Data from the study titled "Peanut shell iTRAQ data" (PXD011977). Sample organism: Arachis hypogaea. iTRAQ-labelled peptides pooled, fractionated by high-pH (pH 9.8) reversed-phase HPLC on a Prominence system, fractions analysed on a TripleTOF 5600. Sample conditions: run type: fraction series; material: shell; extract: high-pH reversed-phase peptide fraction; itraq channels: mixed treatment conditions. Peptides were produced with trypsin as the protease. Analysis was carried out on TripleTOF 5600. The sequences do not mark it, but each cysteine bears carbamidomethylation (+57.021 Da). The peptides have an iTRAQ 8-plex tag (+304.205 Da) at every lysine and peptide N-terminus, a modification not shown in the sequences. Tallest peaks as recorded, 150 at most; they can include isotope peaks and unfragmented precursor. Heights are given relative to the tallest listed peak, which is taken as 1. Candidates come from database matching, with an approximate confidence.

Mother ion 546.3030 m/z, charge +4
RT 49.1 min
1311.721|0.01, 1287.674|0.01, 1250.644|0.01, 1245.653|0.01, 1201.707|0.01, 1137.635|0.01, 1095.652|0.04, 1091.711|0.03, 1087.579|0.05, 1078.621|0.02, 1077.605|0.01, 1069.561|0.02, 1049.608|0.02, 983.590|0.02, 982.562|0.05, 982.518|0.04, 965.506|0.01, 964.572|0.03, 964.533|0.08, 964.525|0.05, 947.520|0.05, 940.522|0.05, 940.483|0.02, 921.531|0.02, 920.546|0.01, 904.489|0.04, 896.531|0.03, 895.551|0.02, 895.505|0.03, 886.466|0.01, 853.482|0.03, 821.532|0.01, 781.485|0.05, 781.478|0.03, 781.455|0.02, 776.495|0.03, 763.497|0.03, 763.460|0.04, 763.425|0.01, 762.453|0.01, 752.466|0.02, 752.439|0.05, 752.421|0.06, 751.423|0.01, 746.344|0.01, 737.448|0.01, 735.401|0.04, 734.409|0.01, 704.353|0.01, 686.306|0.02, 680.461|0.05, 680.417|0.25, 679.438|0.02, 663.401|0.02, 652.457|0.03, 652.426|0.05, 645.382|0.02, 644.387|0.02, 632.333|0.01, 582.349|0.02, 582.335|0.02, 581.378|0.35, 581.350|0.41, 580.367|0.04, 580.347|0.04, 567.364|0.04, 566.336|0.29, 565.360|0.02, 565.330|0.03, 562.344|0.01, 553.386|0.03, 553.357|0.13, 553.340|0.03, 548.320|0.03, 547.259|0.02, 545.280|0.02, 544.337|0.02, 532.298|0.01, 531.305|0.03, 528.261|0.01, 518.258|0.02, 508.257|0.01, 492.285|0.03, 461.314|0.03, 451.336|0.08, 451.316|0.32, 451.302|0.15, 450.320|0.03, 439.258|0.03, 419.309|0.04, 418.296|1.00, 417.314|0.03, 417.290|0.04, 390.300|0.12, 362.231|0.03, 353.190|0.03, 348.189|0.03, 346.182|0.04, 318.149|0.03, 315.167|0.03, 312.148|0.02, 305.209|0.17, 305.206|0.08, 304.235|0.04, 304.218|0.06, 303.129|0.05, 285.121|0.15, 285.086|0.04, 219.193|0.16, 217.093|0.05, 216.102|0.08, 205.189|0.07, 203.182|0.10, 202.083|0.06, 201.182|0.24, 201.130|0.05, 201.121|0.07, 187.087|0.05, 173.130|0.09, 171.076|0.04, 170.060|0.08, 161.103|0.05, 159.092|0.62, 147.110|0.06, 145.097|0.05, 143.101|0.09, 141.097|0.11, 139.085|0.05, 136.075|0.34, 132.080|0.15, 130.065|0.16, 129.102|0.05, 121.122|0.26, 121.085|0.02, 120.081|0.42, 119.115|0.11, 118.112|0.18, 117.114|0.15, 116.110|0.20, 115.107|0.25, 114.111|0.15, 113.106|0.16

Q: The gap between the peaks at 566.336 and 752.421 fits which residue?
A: The gap amounts to 186.085; the matching residue is tryptophan (W) at residue mass 186.079.

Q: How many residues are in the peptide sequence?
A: 13 residues in total.

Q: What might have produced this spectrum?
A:
1. LYVTNSLFSTWDK	99%

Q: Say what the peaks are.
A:
- 418.296: b1
- 159.092: immonium W
- 581.350: b2
- 136.075: immonium Y
- 451.316: y1
- 566.336: y2
- 121.122: tag reporter
- 680.417: b3
- 115.107: tag reporter
- 116.110: tag reporter
- 118.112: tag reporter
- 113.106: tag reporter
- 117.114: tag reporter
- 114.111: tag reporter
- 285.121: internal-TNS-18
- 553.357: a2
- 390.300: a1
- 119.115: tag reporter
- 173.130: internal-VT-28
- 964.533: b6-18
- 201.121: internal-VT
- 752.421: y3
- 202.083: internal-NS
- 1087.579: y6
- 303.129: internal-TNS
- 940.522: y5
- 982.562: b6
- 652.426: a3
- 763.460: b4-18
- 1095.652: b7
- 735.401: y3-17
- 853.482: y4
- 315.167: internal-VTN
- 781.478: b4
- 348.189: internal-SLF
- 895.505: b5
- 582.349: b2 M+1
- 1069.561: y6-18
- 1078.621: b7-17
- 965.506: b6-17
- 1311.721: b9-18
- 1077.605: b7-18
- 734.409: y3-18
- 1287.674: y8